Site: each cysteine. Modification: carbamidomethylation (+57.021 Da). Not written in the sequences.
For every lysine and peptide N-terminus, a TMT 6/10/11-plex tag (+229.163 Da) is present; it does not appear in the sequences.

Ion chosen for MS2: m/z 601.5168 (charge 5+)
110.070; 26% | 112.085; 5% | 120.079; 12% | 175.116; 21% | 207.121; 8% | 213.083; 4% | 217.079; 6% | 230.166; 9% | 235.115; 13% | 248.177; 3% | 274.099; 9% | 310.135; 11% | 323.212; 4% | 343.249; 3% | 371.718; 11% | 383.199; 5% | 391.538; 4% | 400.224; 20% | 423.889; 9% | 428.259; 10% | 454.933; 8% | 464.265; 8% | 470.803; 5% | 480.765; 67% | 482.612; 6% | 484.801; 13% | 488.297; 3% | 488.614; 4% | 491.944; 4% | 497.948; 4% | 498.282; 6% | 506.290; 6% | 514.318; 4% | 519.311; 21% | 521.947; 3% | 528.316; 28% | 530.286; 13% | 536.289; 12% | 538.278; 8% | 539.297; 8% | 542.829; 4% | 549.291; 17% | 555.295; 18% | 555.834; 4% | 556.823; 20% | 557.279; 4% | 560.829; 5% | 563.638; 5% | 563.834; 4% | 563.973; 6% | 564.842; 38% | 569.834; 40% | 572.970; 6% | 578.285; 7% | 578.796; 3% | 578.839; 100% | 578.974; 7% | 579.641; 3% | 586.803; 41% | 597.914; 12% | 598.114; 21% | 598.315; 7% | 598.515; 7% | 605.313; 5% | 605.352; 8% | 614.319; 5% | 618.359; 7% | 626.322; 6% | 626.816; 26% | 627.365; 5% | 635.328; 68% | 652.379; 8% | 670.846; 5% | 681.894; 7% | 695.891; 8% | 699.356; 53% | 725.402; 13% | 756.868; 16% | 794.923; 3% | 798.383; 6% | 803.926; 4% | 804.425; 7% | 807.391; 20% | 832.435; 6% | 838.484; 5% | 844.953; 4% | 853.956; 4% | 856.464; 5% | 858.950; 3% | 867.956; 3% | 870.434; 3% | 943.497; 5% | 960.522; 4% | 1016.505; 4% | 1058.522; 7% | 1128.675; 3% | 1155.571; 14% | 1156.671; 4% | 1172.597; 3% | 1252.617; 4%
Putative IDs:
* LAGRDLLSTPHTN[Deamidated]GAPPDSGFLRPQR (confidence 0.99)
Modified residues: deamidation on N13
Formula: C128[13C]4H212N39[15N]O40
Theoretical neutral mass: 3002.5889 Da
Explained intensity: 81%
Bond coverage: 17 of 25
Residues whose order the peaks leave open: A2-D5, S19-R23, P24-Q25
Peak identities: imm H 110.070, imm R-NH3 112.085, imm F 120.079, y1 175.116, int(PH-CO) 207.121, int(PD) 213.083, int(TN[Deamidated]) 217.079, tag ion 230.166, int(PH) 235.115, int(TN[Deamidated]G) 274.099, int(PPD) 310.135, b1 343.249, b5++ 371.718, y3-NH3 383.199, y10+++ 391.538, y3 400.224, y11+++ 423.889, b6++ 428.259, b11+++ 464.265, y8++ 480.765, b7++ 484.801, b12+++ 497.948, b12+++ isotope 498.282, b8-H2O++ 519.311, b8++ 528.316, b13+++ 536.289, y9++ 538.278, y4-NH3 539.297, b14+++ 555.295, b9-H2O++ 569.834, y10-NH3++ 578.285, b9++ 578.839, b15+++ 578.974, y10++ 586.803, precursor-H2O^5 597.914, precursor-NH3^5 598.114, precursor-NH3^5 isotope 598.315, precursor-NH3^5 2nd isotope 598.515, b10-H2O++ 618.359, y11-H2O++ 626.322, y11-NH3++ 626.816, b10++ 627.365, y11++ 635.328, y5-NH3 652.379, y12++ 670.846, b11++ 695.891, y13++ 699.356, b5-NH3 725.402, y14++ 756.868, b13-H2O++ 794.923, y15-H2O++ 798.383, b13++ 803.926, b13++ isotope 804.425, y15++ 807.391, b14++ 832.435, b6-NH3 838.484, y7-NH3 856.464, b15-H2O++ 858.950, b15++ 867.956, y8-NH3 943.497, y8 960.522, y9-NH3 1058.522, a9 1128.675, y10-NH3 1155.571, b9 1156.671, y10 1172.597, y11-NH3 1252.617

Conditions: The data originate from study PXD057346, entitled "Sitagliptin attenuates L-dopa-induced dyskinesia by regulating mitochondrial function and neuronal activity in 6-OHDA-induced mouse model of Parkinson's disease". The sample comes from Mus musculus. The study tests whether sitagliptin, an antidiabetic drug, reduces L-dopa-induced dyskinesia in a mouse model of Parkinson's disease made by unilateral 6-OHDA lesion. Lesioned mice received L-dopa with vehicle or with sitagliptin for 11 days, and striatal proteomes were compared by TMT 11-plex labelling with high-pH fractionation. Proteins were subjected to digestion with trypsin. MS2 spectra: HCD, acquired on Orbitrap Exploris 240.